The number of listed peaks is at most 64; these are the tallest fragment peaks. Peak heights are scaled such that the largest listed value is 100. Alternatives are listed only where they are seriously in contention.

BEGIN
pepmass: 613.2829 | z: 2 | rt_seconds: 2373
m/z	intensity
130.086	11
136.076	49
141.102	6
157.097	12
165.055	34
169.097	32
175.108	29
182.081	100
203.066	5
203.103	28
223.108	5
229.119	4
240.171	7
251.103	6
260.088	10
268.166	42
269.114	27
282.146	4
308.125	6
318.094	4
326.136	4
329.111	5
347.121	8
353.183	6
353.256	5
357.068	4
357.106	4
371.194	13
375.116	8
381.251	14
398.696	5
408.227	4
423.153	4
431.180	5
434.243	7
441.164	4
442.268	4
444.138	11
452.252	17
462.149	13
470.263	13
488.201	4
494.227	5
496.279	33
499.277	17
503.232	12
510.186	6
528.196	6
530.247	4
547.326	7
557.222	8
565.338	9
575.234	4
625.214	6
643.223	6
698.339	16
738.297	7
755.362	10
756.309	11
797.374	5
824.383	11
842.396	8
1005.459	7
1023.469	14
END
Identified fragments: 182.081 = y1; 269.114 = y2; 326.136 = y3; 441.164 = y4; 528.196 = y5; 643.223 = y6; 756.309 = y7; 1023.469 = y10; 203.103 = b2; 371.194 = b4; 470.263 = b5; 251.103 = y2-H2O; 308.125 = y3-H2O; 423.153 = y4-H2O; 510.186 = y5-H2O; 625.214 = y6-H2O; 738.297 = y7-H2O; 1005.459 = y10-H2O; 282.146 = b3-H2O; 353.183 = b4-H2O; 452.252 = b5-H2O; 565.338 = b6-H2O; 175.108 = a2; 442.268 = a5; 141.102 = int. PA-CO; 169.097 = int. PA; 203.066 = int. DS; 229.119 = int. LD; 260.088 = int. SDG; 268.166 = int. PAV; 318.094 = int. DSD; 347.121 = int. SDGS; 375.116 = int. DSDG; 381.251 = int. PAVL; 431.180 = int. LDSD; 496.279 = int. PAVLD; 136.076 = immonium Y
Best match: TTPAVLDSDGSY
Est. probability: 99%
Other candidates: n/a
Modified residues: none
Elemental formula: C52H80N12O22
Theoretical neutral mass: 1224.5510 Da
Backbone bonds with an ion: 9 of 11
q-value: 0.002
Precursor neutral mass: 1224.551 Da
Cleavage: one end was not made by the enzyme

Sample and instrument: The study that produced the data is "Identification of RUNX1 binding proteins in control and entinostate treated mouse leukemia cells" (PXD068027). Sample organism: Mus musculus. Experimental condition: strain: CM+ leukemia cells (Cbfb+/56M, Mx1-Cre+), mixed C57BL/6;129S background; material: leukemia cells, nuclear lysate; health: acute myeloid leukemia; treatment: entinostat; time: 24 h; extract: anti-RUNX1 immunoprecipitation. The proteins were cleaved with trypsin. Tandem mass spectra were obtained on Orbitrap Fusion Lumos by means of HCD fragmentation.